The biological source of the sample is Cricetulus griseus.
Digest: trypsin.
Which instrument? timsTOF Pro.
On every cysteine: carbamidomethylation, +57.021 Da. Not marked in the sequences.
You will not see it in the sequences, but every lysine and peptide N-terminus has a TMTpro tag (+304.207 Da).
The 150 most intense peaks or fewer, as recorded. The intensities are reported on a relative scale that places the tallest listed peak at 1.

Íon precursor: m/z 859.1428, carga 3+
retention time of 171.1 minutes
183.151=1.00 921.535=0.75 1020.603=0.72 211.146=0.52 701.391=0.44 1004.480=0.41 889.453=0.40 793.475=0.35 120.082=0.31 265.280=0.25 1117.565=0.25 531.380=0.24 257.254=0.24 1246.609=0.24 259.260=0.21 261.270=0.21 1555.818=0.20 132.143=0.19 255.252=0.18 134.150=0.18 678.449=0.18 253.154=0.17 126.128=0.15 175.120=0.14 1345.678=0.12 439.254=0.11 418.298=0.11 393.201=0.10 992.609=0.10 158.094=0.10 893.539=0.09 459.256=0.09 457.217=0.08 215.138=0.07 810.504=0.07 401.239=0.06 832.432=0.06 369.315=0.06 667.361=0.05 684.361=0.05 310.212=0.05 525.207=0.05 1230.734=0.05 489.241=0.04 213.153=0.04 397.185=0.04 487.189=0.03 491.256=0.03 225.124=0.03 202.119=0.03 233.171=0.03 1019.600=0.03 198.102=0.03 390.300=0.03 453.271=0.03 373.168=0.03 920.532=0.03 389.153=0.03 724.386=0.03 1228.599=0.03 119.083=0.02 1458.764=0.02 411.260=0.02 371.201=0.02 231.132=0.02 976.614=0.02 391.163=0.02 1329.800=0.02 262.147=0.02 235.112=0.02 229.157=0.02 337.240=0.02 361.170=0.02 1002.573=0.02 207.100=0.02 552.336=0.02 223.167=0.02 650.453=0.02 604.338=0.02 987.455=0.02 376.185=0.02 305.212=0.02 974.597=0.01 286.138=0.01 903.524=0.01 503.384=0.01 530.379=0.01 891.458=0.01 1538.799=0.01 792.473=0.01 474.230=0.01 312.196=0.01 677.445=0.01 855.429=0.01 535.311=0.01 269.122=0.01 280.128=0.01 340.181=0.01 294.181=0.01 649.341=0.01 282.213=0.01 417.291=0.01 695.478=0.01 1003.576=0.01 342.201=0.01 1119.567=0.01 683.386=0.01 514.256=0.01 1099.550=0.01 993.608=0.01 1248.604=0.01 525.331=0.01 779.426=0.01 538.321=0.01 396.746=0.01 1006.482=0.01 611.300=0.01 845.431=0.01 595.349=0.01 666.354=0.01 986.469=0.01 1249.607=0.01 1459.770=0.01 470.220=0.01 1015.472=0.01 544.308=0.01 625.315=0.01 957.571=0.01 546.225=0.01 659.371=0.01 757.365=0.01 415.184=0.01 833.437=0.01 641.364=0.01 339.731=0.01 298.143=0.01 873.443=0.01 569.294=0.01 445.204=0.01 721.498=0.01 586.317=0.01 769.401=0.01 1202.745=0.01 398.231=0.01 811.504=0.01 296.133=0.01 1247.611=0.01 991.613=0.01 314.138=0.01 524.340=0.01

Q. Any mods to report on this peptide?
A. None.

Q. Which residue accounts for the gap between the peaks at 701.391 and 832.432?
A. Difference 131.041, in line with methionine (M) (residue mass 131.040).

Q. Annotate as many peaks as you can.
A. 175.120 [y1 +R] | 262.147 [y2 +S] | 491.256 [y4 +TQ] | 604.338 [y5 +L] | 701.391 [y6 +P] | 832.432 [y7 +M] | 889.453 [y8 +G] | 1004.480 [y9 +D] | 1117.565 [y10 +I] | 1246.609 [y11 +E] | 1345.678 [y12 +V] | 1458.764 [y13 +L] | 1555.818 [y14 +P] | 418.298 [b1 +L] | 531.380 [b2 +L] | 678.449 [b3 +F] | 793.475 [b4 +D] | 921.535 [b5 +Q] | 1020.603 [b6 +V] | 1230.734 [b8 +PL] | 1329.800 [b9 +V] | 158.094 [y1-NH3] | 474.230 [y4-NH3] | 683.386 [y6-H2O] | 684.361 [y6-NH3] | 986.469 [y9-H2O] | 987.455 [y9-NH3] | 1099.550 [y10-H2O] | 1228.599 [y11-H2O] | 1538.799 [y14-NH3] | 769.401 [y14-H2O²⁺] | 903.524 [b5-H2O] | 390.300 [a1] | 503.384 [a2] | 650.453 [a3] | 893.539 [a5] | 992.609 [a6] | 1202.745 [a8] | 215.138 [LT internal] | 286.138 [IDG internal] | 310.212 [VPL internal] | 342.201 [LVE internal] | 376.185 [LFD internal] | 391.163 [FDQ internal] | 415.184 [EIDG internal] | 439.254 [PLVE internal] | 552.336 [PLVEI internal] | 667.361 [PLVEID internal] | 120.082 [Imm-F] | 305.212 [intact tag] | 126.128 [reporter ion] | 132.143 [reporter ion] | 134.150 [reporter ion] | 833.437 [y7+i] | 993.608 [a6+i] | 1247.611 [y11+i] | 1459.770 [y13+i]

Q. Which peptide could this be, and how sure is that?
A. LLFDQVPLVEIDGMPLTQSR
Conf.: 99%
Other contenders: none close

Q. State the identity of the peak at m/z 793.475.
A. The ion observed at m/z 793.475 is b4. It represents the first 4 residues (LLFD), charge 1+.